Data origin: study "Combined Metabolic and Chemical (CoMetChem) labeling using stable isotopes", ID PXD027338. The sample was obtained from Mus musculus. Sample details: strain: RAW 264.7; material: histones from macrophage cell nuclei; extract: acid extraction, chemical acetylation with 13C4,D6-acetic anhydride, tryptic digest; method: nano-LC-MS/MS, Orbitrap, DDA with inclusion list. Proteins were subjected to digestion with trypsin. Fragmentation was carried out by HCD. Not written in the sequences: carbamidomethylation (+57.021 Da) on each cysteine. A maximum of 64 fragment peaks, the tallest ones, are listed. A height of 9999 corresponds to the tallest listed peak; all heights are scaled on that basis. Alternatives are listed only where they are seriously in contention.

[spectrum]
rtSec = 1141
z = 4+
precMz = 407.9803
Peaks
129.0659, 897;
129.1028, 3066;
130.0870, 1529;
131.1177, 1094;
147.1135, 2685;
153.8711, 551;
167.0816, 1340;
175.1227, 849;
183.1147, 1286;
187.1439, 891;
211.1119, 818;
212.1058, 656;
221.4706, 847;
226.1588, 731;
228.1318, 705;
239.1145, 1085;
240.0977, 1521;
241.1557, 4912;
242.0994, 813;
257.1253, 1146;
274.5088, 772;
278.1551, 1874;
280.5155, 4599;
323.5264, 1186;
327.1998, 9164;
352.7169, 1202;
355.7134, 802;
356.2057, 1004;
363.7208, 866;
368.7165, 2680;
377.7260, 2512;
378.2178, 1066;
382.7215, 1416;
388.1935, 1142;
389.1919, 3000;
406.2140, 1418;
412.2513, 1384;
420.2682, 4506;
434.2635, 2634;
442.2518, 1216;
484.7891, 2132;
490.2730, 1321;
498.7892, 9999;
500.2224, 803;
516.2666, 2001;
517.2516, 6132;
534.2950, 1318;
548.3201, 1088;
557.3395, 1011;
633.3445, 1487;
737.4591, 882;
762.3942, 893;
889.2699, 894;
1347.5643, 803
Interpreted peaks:
y1-H2O: 129.1028
y1-NH3: 130.0870
y1: 147.1135
int KP: 226.1588
int QQ: 257.1253
y2: 278.1551
b5^2+: 327.1998
b6-H2O^2+: 368.7165
b6^2+: 377.7260
y3-NH3: 389.1919
y3: 406.2140
b7^2+: 434.2635
b8-NH3^2+: 490.2730
b8^2+: 498.7892
y4-H2O: 516.2666
y4-NH3: 517.2516
b9^2+: 548.3201
y5: 633.3445
y6: 762.3942
ID: RRKPDTIEVQQMK
Probability: 0.99
Could also be: nothing close
Mods: none
Molecular formula: C68H121N23O21S
Calculated monoisotopic mass: 1627.8828 Da
Bond coverage: 8 of 12
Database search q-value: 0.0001
Neutral mass: 1627.892 Da